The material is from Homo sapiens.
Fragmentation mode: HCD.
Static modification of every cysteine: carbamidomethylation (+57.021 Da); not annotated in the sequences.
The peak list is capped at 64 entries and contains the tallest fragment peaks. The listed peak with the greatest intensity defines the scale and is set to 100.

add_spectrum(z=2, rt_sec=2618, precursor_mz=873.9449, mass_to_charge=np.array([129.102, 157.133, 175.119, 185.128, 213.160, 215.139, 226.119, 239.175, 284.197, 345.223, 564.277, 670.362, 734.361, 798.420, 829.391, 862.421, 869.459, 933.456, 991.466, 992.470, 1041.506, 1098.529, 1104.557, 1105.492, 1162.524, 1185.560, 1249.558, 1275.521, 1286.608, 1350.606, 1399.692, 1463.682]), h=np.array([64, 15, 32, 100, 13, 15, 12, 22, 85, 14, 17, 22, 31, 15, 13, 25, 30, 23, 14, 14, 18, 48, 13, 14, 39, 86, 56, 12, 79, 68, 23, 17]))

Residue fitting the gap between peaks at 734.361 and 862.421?
gap=128.060; residue=glutamine (Q); residue mass=128.059

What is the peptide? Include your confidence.
IAVLTSGGDAQGM[+15.9949]NAAVR (confidence 99%)

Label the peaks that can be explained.
157.13 -> a2, 175.12 -> y1, 185.13 -> b2, 213.16 -> VL internal, 215.14 -> LT internal, 284.20 -> b3, 345.22 -> y3, 670.36 -> y7-CH4SO, 734.36 -> y7, 798.42 -> y8-CH4SO, 862.42 -> y8, 869.46 -> y9-CH4SO, 933.46 -> y9, 1041.51 -> y11-CH4SO, 1098.53 -> y12-CH4SO, 1162.52 -> y12, 1185.56 -> y13-CH4SO, 1249.56 -> y13, 1286.61 -> y14-CH4SO, 1350.61 -> y14, 1399.69 -> y15-CH4SO, 1463.68 -> y15

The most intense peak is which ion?
The ion b2 accounts for m/z 185.128: the first 2 residues (IA), charge 1+.

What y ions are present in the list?
y1, y3, y7, y8, y9, y12, y13, y14 and y15.